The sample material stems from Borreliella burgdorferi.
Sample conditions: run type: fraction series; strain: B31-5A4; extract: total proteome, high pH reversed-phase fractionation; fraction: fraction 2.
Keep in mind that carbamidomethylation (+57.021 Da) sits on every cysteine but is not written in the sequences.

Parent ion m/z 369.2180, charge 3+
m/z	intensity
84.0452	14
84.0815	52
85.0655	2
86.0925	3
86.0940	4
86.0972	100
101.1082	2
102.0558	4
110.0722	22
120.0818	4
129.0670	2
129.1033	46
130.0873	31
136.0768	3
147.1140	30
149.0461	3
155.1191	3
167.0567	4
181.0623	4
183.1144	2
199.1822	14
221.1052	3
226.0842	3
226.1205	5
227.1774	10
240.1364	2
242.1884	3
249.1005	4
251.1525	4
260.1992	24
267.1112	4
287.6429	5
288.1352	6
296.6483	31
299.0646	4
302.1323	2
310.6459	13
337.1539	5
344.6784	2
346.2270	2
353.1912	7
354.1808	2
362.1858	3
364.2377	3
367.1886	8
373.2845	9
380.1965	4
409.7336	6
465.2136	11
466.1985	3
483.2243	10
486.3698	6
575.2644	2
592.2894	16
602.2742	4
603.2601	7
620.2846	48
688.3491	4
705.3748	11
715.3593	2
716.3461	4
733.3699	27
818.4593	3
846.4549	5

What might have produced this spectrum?
(-18.01)-ENKEHLILK (prob. 99%)

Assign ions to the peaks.
147.1140 y1, 260.1992 y2, 373.2845 y3, 486.3698 y4, 226.0842 b2, 354.1808 b3, 483.2243 b4, 620.2846 b5, 310.6459 b5 2+, 733.3699 b6, 367.1886 b6 2+, 846.4549 b7, 129.1033 y1-H2O, 130.0873 y1-NH3, 242.1884 y2-H2O, 337.1539 b3-NH3, 465.2136 b4-H2O, 466.1985 b4-NH3, 602.2742 b5-H2O, 603.2601 b5-NH3, 302.1323 b5-NH3 2+, 715.3593 b6-H2O, 716.3461 b6-NH3, 84.0452 a1, 592.2894 a5, 705.3748 a6, 818.4593 a7, 199.1822 LI-CO internal, 227.1774 LI internal, 249.1005 EH-H2O internal, 251.1525 HL internal, 267.1112 EH internal, 362.1858 EHL-H2O internal, 364.2377 HLI internal, 380.1965 EHL internal, 84.0815 K-NH3 immonium, 86.0972 L/I immonium, 101.1082 K immonium, 102.0558 E immonium, 110.0722 H immonium

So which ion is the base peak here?
For m/z 86.0972, the assignment is L/I immonium: the immonium ion of leucine or isoleucine.

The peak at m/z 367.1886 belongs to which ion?
Peak m/z 367.1886 -> b6 2+: the first 6 residues (ENKEHL), charge 2+.

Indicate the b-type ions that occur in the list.
b2, b3, b4, b5, b6 and b7.

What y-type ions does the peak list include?
y1, y2, y3 and y4.